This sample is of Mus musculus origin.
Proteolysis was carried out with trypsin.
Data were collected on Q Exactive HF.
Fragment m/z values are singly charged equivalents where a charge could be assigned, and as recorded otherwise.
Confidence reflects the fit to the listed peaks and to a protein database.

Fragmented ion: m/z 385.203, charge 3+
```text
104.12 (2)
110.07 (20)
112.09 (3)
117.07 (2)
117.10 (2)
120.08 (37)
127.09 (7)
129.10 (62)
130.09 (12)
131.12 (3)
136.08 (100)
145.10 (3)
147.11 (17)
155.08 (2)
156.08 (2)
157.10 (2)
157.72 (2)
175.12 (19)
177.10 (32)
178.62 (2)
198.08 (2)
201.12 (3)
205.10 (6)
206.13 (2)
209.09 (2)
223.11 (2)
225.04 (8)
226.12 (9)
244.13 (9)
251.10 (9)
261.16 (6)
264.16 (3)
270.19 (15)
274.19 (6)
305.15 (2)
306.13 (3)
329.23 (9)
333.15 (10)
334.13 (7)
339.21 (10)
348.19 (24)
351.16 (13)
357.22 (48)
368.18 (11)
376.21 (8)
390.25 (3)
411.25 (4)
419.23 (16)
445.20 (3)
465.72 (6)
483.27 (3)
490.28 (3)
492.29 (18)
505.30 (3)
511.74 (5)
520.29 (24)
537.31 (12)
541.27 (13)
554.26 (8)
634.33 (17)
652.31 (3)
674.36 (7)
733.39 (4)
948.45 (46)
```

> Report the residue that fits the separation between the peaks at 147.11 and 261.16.
It works out to 114.05, which fits asparagine (N) (residue mass 114.04).

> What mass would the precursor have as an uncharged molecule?
Taking the proton mass 1.00728 off the m/z and then multiplying by 3 gives 1152.587 Da.

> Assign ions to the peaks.
147.11 (y1), 261.16 (y2), 348.19 (y3), 419.23 (y4), 270.19 (b2), 357.22 (b3), 520.29 (b4), 634.33 (b5), 129.10 (y1-H2O), 130.09 (y1-NH3), 244.13 (y2-NH3), 127.09 (b2-NH3(2+)), 339.21 (b3-H2O), 329.23 (a3), 492.29 (a4), 201.12 (internal LS), 223.11 (internal SY-CO), 251.10 (internal SY), 112.09 (immonium R-NH3), 136.08 (immonium Y)

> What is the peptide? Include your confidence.
RLSYNTASNK [very high, 99%]